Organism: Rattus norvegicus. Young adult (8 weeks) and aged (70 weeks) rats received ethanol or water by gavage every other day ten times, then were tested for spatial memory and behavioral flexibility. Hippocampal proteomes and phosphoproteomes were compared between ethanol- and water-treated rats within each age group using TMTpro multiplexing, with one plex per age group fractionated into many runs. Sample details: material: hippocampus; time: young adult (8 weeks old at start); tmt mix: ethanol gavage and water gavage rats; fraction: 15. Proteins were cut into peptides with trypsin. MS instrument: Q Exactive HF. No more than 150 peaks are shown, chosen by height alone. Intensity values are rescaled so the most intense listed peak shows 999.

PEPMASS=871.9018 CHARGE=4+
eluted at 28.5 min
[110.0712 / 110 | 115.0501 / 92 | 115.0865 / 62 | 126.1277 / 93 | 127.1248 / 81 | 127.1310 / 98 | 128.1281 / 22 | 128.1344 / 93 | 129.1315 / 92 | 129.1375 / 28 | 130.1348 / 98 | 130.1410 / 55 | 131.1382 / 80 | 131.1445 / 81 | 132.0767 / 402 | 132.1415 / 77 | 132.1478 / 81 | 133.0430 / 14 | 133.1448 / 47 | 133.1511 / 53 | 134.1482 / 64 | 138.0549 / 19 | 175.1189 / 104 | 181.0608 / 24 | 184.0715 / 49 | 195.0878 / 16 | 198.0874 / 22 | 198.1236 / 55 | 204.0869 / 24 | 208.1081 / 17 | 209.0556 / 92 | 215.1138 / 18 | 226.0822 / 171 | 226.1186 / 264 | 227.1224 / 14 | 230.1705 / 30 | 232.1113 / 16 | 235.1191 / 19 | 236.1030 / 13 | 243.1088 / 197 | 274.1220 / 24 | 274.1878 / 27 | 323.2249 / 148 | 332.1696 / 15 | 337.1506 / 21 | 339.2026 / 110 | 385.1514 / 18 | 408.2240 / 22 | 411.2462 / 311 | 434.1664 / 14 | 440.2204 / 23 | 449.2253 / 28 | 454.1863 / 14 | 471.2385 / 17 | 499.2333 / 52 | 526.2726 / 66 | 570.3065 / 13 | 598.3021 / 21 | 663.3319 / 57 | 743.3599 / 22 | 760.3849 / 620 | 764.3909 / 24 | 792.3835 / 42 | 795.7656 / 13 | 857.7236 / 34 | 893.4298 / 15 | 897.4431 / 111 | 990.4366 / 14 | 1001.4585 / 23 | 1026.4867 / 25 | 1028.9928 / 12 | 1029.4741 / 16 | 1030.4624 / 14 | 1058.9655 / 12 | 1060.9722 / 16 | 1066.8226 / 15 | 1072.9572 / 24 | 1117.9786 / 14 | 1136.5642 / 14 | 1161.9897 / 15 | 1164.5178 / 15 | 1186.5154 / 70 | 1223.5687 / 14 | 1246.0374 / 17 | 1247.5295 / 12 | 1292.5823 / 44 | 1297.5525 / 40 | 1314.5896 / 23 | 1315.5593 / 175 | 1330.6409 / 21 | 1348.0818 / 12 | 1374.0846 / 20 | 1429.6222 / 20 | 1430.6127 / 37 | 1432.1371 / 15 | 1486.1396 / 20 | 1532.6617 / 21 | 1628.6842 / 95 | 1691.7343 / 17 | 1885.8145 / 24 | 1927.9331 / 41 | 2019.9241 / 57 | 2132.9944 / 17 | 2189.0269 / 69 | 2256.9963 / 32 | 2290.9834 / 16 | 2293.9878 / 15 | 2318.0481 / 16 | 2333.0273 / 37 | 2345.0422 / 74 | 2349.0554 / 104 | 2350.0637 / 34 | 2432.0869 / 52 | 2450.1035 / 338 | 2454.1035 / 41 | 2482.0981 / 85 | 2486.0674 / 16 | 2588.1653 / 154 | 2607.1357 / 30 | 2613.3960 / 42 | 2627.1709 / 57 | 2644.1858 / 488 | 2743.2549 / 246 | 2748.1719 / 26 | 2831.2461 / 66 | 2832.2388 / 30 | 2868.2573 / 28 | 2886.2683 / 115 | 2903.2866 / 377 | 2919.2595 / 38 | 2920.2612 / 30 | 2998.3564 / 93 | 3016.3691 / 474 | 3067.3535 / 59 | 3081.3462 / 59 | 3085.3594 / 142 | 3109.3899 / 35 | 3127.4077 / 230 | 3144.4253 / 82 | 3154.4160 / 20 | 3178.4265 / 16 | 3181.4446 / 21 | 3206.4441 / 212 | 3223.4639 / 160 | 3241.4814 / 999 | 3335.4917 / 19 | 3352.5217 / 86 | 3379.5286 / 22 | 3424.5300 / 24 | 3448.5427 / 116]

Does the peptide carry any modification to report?
Yes, it bears a TMTpro tag on the N-terminus, carbamidomethylation on C6, carbamidomethylation on C11 and carbamidomethylation on C19.

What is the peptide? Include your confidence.
(tmtpro)-NQPQLC(cam)VGHTC(cam)GLSPTDEC(cam)EHPHDHVR, 0.99

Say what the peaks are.
110.0712: H immonium, 126.1277: reporter ion, 127.1248: reporter ion, 127.1310: reporter ion, 128.1281: reporter ion, 128.1344: reporter ion, 129.1315: reporter ion, 129.1375: reporter ion, 130.1348: reporter ion, 130.1410: reporter ion, 131.1382: reporter ion, 131.1445: reporter ion, 132.1415: reporter ion, 132.1478: reporter ion, 133.0430: C(cam) immonium, 133.1448: reporter ion, 133.1511: reporter ion, 134.1482: reporter ion, 175.1189: y1+, 274.1878: y2+, 332.1696: y5++, 339.2026: internal PQL, 411.2462: y3+, 440.2204: y7-H2O++, 449.2253: y7++, 454.1863: internal C(cam)VGH, 499.2333: internal PQLC(cam), 526.2726: y4+, 598.3021: internal PQLC(cam)V, 663.3319: y5+, 743.3599: y6-NH3+, 760.3849: y6+, 897.4431: y7+, 1026.4867: y8+, 1161.9897: y20-H2O++, 1186.5154: y9+, 1297.5525: y10-H2O+, 1315.5593: y10+, 1348.0818: y23-H2O++, 1628.6842: y13+, 1885.8145: y16+, 2588.1653: b20+

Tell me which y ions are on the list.
y1, y2, y3, y4, y5, y6, y7, y8, y9, y10, y13 and y16.

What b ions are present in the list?
b20.

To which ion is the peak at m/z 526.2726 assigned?
Peak m/z 526.2726 -> y4+: the last 4 residues (DHVR), charge 1+.

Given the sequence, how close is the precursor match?
The calculated m/z equals 871.9021; accordingly, the error equals -0.3 ppm.